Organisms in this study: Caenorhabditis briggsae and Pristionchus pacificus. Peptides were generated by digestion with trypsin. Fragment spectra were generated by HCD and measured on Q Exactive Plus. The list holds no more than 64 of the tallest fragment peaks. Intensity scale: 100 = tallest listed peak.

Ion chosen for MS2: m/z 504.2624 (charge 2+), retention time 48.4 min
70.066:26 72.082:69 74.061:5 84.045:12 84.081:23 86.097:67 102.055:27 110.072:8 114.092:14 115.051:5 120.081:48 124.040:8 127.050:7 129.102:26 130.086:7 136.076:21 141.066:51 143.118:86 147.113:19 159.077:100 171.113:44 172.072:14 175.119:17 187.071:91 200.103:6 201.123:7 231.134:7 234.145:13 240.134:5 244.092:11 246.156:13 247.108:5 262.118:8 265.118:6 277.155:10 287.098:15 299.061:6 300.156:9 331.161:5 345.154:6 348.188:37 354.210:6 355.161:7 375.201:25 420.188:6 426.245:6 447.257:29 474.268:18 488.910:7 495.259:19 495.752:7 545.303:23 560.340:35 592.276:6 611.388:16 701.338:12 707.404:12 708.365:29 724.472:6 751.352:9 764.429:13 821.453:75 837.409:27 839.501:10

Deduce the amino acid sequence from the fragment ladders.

For precursor m/z 504.2624 and charge 2+: neutral mass 1006.510 Da.

y ladder (C-terminus first), start = water + proton (19.018):
y1 147.113: +128.095 = K
y2 234.145: +87.032 = S
y3 348.188: +114.043 = N
y4 447.257: +99.069 = V
y5 560.340: +113.083 = L/I
y6 707.404: +147.064 = F
y7 764.429: +57.025 = G
y8 821.453: +57.024 = G
What is left from the last y ion to MH+: 186.06 = perhaps W, or A + D, or E + G (order unknown)

b ions in order from the N-terminus, measured from a proton (1.007):
b(n) 187.071: +186.064 = perhaps W, or A + D, or E + G (order unknown)
b(n) 244.092: +57.021 = G

That gives [gap 186.064]GGFLVNSK; these steps do not settle the rest. L = Leu or Ile.

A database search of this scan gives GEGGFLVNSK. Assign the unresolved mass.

Gap 186.064 -> GE (186.064)
The whole peptide comes to 1006.508 Da, against 1006.510 measured.

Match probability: 99%
Assignments: imm(V) at 72.082; imm(E-H2O) at 84.045; imm(K-NH3) at 84.081; imm(L/I) at 86.097; imm(E) at 102.055; int GG at 115.051; imm(F) at 120.081; y1-H2O at 129.102; y1-NH3 at 130.086; y1 at 147.113; a2 at 159.077; b2 at 187.071; y2 at 234.145; b3 at 244.092; int GGF at 262.118; y3-NH3 at 331.161; y3 at 348.188; y6++ at 354.210; int GGFL at 375.201; y4 at 447.257; int FLVN at 474.268; p-H2O++ at 495.259; p-NH3++ at 495.752; y5 at 560.340; y6 at 707.404; y7 at 764.429; y8 at 821.453